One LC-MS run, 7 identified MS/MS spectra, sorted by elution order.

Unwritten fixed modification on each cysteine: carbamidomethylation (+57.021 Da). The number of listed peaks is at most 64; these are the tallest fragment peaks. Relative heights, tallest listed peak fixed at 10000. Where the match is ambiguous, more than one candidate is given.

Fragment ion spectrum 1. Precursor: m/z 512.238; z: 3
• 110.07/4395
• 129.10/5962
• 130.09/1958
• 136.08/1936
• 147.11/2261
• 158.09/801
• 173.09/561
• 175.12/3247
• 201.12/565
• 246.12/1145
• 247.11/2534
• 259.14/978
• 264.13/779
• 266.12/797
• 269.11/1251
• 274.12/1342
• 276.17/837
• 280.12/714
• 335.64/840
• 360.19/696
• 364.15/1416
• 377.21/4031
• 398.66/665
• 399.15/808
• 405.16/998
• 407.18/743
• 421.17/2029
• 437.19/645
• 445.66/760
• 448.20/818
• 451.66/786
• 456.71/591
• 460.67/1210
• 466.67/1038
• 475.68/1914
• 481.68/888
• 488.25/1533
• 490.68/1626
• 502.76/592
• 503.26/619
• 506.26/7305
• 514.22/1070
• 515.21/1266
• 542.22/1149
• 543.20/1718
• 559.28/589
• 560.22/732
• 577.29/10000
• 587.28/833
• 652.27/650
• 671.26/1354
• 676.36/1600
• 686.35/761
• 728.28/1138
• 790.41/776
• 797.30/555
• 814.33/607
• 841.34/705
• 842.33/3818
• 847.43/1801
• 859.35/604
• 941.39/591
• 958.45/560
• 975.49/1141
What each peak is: y1 (175.12), y2 (276.17), y3 (377.21), y4 (506.26), y5 (577.29), y6 (676.36), y7 (790.41), y8 (847.43), y9 (975.49), y9 2+ (488.25), b4 (560.22), b7 (859.35), y1-NH3 (158.09), y2-NH3 (259.14), y3-NH3 (360.19), y5-H2O (559.28), y9-NH3 (958.45), b2-H2O (274.12), b3-H2O (405.16), b4-H2O (542.22), b4-NH3 (543.20), b5-NH3 (671.26), b5-H2O 2+ (335.64), b6-NH3 (728.28), b6-H2O 2+ (364.15), b7-H2O (841.34), b7-NH3 (842.33), b7-H2O 2+ (421.17), b8-NH3 (941.39), a2 (264.13), internal HQ (266.12), internal MH (269.11), internal HQGN (437.19), imm H (110.07), imm Y (136.08)
Proposed peptide: QYMHQGNVAETTR, very strong
Molecular formula: C63H99N21O22S; Theoretical neutral mass: 1533.6994 Da; Cleavages seen: 9 of 12; Protein match: Coiled-coil and C2 domain-containing protein 1B (Cc2d1b, Q8BRN9); Organism: Mus musculus; Precursor neutral mass: 1533.692 Da

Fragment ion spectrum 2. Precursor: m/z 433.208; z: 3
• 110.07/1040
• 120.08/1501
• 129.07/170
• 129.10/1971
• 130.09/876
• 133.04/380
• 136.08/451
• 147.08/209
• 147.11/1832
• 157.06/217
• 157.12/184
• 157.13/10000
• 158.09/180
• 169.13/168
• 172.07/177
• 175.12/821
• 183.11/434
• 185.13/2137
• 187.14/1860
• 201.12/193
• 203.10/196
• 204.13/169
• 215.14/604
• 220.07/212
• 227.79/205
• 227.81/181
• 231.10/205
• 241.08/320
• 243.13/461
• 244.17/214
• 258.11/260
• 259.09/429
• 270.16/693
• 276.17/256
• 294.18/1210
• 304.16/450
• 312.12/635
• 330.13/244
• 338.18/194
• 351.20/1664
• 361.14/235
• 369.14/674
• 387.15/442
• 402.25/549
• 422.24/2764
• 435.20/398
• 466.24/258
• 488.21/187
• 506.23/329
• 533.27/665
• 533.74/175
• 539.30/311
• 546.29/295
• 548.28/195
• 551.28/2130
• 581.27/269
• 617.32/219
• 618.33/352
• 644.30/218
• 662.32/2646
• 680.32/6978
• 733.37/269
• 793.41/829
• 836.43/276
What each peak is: y1 (147.11), y7 (836.43), b2 (215.14), y1-H2O (129.10), y1-NH3 (130.09), y9-NH3 2+ (533.74), a2 (187.14), imm C(cam) (133.04)
Proposed peptide: TICSSMDKLDK, strong
Molecular formula: C52H92N14O20S2; Theoretical neutral mass: 1296.6054 Da; Cleavages seen: 3 of 10; Protein match: Histidine--tRNA ligase, mitochondrial (Hars2, Q99KK9); Organism: Mus musculus; Precursor neutral mass: 1296.602 Da

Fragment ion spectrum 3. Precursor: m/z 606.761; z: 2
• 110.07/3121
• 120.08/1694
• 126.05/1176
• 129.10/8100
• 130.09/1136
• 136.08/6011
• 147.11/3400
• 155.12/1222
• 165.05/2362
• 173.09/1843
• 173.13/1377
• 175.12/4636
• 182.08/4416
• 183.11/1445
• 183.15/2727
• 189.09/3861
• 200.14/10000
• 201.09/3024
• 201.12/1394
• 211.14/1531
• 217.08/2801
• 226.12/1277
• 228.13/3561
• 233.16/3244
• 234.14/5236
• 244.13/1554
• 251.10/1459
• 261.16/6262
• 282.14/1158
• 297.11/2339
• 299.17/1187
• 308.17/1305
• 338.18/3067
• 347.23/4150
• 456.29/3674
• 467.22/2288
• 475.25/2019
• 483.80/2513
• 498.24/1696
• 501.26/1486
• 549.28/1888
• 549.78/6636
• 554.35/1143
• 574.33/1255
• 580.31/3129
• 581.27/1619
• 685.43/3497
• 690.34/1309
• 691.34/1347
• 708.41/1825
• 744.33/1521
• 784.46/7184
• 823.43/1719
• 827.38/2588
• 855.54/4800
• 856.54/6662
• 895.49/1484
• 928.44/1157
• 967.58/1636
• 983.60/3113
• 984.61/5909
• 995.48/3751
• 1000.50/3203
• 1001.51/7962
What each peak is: y1 (182.08), y2 (297.11), b3 (308.17), b6 (581.27), b7 (744.33), b8-H2O (827.38), imm H (110.07), imm Y (136.08)
Proposed peptide: GLHGTDYTADY, strong
Molecular formula: C53H73N13O20; Theoretical neutral mass: 1211.5095 Da; Cleavages seen: 5 of 10; Protein match: Importin-13 (Ipo13, Q8K0C1); Organism: Mus musculus; Precursor neutral mass: 1211.507 Da

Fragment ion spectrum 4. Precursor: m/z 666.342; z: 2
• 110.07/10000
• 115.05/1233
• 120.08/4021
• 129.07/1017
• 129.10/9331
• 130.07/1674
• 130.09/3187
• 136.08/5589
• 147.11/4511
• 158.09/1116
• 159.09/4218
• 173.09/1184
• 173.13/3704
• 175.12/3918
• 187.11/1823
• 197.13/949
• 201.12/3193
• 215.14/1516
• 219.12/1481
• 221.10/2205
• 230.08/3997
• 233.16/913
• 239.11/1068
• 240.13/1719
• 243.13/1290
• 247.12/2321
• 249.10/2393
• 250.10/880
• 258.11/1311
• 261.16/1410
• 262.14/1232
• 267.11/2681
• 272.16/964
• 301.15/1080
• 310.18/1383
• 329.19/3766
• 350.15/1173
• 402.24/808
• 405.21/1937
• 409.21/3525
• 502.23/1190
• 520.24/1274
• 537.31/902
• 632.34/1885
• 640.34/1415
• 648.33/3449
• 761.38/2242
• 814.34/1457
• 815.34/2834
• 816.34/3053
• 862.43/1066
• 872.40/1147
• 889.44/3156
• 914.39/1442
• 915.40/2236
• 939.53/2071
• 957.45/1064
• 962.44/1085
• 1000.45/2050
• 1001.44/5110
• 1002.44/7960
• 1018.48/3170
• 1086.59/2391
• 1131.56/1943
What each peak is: y1 (175.12), y3 (402.24), y5 (632.34), y6 (761.38), y7 (889.44), y8 (1018.48), y9 (1131.56), b2 (201.12), y1-NH3 (158.09), y7-NH3 (872.40), a2 (173.13)
Proposed peptide: SLLEQETENLR, very strong
Molecular formula: C55H94N16O22; Theoretical neutral mass: 1330.6729 Da; Cleavages seen: 7 of 10; Protein match: RB1-inducible coiled-coil protein 1 (Rb1cc1, Q9ESK9); Organism: Mus musculus; Precursor neutral mass: 1330.669 Da

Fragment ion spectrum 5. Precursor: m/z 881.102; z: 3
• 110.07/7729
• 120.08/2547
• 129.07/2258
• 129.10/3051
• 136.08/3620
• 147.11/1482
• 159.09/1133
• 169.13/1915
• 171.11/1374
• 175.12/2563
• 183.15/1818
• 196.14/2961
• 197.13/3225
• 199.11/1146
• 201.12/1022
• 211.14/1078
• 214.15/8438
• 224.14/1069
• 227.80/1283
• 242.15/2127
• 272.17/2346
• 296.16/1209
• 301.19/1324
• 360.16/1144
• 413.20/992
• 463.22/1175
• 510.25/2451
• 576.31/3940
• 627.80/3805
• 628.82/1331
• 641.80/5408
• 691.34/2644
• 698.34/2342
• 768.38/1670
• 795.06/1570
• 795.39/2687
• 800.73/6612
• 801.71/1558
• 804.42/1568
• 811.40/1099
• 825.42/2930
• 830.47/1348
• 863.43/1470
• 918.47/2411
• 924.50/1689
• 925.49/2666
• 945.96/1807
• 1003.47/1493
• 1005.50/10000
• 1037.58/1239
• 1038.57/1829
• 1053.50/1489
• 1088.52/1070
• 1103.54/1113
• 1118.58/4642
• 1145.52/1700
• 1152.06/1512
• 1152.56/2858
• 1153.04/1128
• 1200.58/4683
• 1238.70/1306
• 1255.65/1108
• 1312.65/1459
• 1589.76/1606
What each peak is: y1 (175.12), y4 (463.22), y5 (576.31), y6 (691.34), y7 (804.42), y8 (918.47), y9 (1005.50), y10 (1118.58), y11 (1255.65), y12 (1312.65), y15 (1589.76), y15 2+ (795.39), y18 2+ (945.96), y19 2+ (1003.47), y21 2+ (1103.54), y22 2+ (1152.06), y22 3+ (768.38), y23 2+ (1200.58), y23 3+ (800.73), b2 (242.15), b2-H2O (224.14), a2 (214.15), internal LG (171.11), internal IP-CO (183.15), internal PT (199.11), internal TV (201.12), internal IP (211.14), internal PPT (296.16), internal PTVD (413.20), internal PPTVD (510.25), imm H (110.07), imm Y (136.08), y22 2+ 13C (1152.56)
Proposed peptide: QIPPTVDGMLGGYGHISNIDLNSSR, very strong
Molecular formula: C113H181N33O38S; Theoretical neutral mass: 2640.2966 Da; Cleavages seen: 16 of 24; Protein match: N-terminal Xaa-Pro-Lys N-methyltransferase 1 (Ntmt1, Q8R2U4); Organism: Mus musculus; Precursor neutral mass: 2640.284 Da

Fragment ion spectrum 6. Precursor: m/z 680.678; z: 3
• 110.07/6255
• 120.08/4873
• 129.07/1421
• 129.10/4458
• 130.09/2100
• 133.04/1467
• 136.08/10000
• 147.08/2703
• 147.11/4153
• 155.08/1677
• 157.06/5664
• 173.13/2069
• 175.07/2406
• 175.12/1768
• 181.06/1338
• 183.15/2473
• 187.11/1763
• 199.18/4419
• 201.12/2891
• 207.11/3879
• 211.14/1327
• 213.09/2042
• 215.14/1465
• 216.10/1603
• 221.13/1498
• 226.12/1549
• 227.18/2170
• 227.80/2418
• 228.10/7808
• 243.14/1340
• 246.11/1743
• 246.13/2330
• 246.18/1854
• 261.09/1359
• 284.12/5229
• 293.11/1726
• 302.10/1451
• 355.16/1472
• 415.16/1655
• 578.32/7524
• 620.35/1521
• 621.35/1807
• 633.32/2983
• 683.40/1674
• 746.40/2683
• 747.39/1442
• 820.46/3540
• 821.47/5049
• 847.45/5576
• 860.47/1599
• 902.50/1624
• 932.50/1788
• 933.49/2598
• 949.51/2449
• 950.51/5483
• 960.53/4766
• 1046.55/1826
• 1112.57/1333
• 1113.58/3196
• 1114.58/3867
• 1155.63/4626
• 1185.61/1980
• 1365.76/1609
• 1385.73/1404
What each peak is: y1 (147.11), y8 (902.50), y11 (1155.63), y11 2+ (578.32), y13 (1365.76), y13 2+ (683.40), b2 (261.09), y1-H2O (129.10), y1-NH3 (130.09), y2-NH3 (201.12)
Proposed peptide: (ac)-SMPDAMPLPGVGEELKQAK, strong
Molecular formula: C88H146N22O29S2; Theoretical neutral mass: 2039.0067 Da; Cleavages seen: 5 of 18; Protein match: S-adenosylhomocysteine hydrolase-like protein 1 (Ahcyl1, Q80SW1); Organism: Mus musculus; Precursor neutral mass: 2039.012 Da

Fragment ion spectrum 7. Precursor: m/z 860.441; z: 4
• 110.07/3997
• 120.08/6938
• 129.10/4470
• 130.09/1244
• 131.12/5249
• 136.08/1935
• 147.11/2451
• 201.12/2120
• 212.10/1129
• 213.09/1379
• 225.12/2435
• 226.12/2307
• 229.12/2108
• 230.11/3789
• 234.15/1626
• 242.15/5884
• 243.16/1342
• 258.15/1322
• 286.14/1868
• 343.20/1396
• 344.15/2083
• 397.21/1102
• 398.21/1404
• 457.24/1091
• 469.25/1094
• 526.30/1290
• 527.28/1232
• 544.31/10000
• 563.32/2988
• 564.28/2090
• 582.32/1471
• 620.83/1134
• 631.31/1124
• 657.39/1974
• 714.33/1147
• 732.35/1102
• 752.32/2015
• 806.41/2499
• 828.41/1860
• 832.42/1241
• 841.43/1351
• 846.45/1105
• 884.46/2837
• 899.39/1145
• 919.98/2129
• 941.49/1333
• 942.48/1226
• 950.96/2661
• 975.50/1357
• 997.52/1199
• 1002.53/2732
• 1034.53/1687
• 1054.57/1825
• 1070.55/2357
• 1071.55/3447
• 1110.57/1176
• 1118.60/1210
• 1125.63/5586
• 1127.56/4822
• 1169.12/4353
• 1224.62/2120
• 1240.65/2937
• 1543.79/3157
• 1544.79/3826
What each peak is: y1 (147.11), y5 (544.31), y6 (657.39), y10 (1125.63), y10 2+ (563.32), y14 2+ (806.41), y16 2+ (884.46), y17 2+ (919.98), y19 2+ (1034.53), b2 (229.12), b3 (344.15), b7 (828.41), b8 (941.49), b10 (1127.56), b10 2+ (564.28), b11 (1240.65), b11 2+ (620.83), y1-H2O (129.10), y1-NH3 (130.09), y2-NH3 (258.15), y5-H2O (526.30), y5-NH3 (527.28), y18-NH3 2+ (975.50), a2 (201.12), internal GVE (286.14), internal PENKI (582.32)
Proposed peptide: IDDLEKNIADLMTQAGVEELDPENKIPTAQK, strong
Molecular formula: C147H244N38O54S; Theoretical neutral mass: 3437.7236 Da; Cleavages seen: 14 of 30; Protein match: Heat shock factor-binding protein 1 (Hsbp1, Q9CQZ1); Organism: Mus musculus; Precursor neutral mass: 3437.735 Da

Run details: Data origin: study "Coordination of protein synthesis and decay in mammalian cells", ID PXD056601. Organism: Mus musculus. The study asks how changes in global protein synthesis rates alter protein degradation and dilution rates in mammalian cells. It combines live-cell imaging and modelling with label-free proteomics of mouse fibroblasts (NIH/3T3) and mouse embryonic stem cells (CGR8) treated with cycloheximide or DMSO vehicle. Cleavage enzyme: trypsin. Fragmentation by HCD; spectra measured on Orbitrap Exploris 480.